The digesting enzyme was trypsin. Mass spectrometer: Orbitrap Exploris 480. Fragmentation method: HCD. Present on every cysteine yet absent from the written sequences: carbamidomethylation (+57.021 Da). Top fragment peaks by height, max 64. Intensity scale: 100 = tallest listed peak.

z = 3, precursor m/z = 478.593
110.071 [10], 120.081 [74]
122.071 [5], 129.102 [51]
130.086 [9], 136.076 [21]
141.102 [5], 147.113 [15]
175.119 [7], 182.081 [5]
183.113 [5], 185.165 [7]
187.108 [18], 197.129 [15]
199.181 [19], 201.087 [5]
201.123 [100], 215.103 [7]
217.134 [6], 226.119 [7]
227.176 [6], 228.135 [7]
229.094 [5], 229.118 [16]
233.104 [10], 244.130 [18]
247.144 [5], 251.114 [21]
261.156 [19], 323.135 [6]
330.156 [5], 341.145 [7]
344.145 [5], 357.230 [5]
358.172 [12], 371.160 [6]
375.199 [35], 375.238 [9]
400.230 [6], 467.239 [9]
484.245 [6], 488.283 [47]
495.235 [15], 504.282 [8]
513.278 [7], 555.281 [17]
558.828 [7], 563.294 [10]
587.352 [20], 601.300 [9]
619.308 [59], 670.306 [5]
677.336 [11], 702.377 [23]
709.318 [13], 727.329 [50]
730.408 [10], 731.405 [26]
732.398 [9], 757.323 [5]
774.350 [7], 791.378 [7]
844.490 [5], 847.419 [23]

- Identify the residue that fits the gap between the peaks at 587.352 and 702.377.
  The separation is 115.025, consistent with aspartate (D) at residue mass 115.027.

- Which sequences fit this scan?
  1. KFVEDIDVINNK: 99%

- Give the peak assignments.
  120.08 = F immonium, 129.10 = y1-18, 130.09 = y1-17, 147.11 = y1, 244.13 = y2-17, 261.16 = y2, 344.15 = internal VED, 357.23 = b3-18, 358.17 = y3-17, 375.20 = y3, 375.24 = b3, 488.28 = y4, 504.28 = b4, 587.35 = y5, 601.30 = b5-18, 619.31 = b5, 702.38 = y6, 732.40 = b6, 847.42 = b7